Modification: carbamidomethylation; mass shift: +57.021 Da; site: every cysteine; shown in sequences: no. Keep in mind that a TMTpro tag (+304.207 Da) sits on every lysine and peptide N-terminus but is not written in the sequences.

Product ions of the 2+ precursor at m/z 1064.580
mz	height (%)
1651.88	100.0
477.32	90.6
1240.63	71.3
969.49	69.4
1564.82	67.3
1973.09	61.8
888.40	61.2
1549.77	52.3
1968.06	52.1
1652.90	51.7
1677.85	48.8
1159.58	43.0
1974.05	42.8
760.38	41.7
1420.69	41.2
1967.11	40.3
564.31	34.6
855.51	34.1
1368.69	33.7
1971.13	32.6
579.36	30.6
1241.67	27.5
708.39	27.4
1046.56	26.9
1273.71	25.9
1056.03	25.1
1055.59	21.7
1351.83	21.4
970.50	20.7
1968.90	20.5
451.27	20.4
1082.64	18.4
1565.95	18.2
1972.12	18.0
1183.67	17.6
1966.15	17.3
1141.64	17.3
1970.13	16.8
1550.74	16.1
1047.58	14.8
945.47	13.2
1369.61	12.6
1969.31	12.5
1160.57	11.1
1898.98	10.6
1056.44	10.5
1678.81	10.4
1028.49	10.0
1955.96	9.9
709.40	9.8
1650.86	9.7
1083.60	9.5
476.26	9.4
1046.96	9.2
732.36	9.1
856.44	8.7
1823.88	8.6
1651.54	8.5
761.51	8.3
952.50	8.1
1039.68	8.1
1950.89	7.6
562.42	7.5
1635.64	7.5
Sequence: GDSPVQGTINFEQK
ID confidence: almost certain, 99%
Modified residues: only the fixed ones; Calculated mass: 2127.1457 Da; Matched intensity: 72%; Precursor neutral mass: 2127.145 Da
Peak labels:
y12: 1651.88
b2: 477.32
y8: 1240.63
y5: 969.49
y11: 1564.82
b6: 888.40
b12: 1549.77
y12 isotope: 1652.90
b13: 1677.85
b9: 1159.58
b5: 760.38
b11: 1420.69
b3: 564.31
y4: 855.51
y9: 1368.69
y2: 579.36
y8 isotope: 1241.67
y3: 708.39
b8: 1046.56
b10: 1273.71
precursor-H2O++: 1055.59
y5 isotope: 970.50
y1: 451.27
y6: 1082.64
y11 isotope: 1565.95
y7: 1183.67
b9-H2O: 1141.64
b12 isotope: 1550.74
b7: 945.47
y9 isotope: 1369.61
b9 isotope: 1160.57
b13 isotope: 1678.81
b8-H2O: 1028.49
y3 isotope: 709.40
y6 isotope: 1083.60
a5: 732.36
y4 isotope: 856.44
b5 isotope: 761.51
y5-NH3: 952.50
y2-NH3: 562.42

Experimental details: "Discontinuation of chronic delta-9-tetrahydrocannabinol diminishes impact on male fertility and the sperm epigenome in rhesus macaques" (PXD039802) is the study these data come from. The sample analysed here came from Macaca mulatta. The sample: run type: fraction series; material: seminal fluid; mixed conditions: pre-THC, moderate THC, heavy THC and post-discontinuation samples plus pooled reference. enzyme=trypsin. The instrument used was Orbitrap Fusion. Fragment tolerance: 0.5 m/z.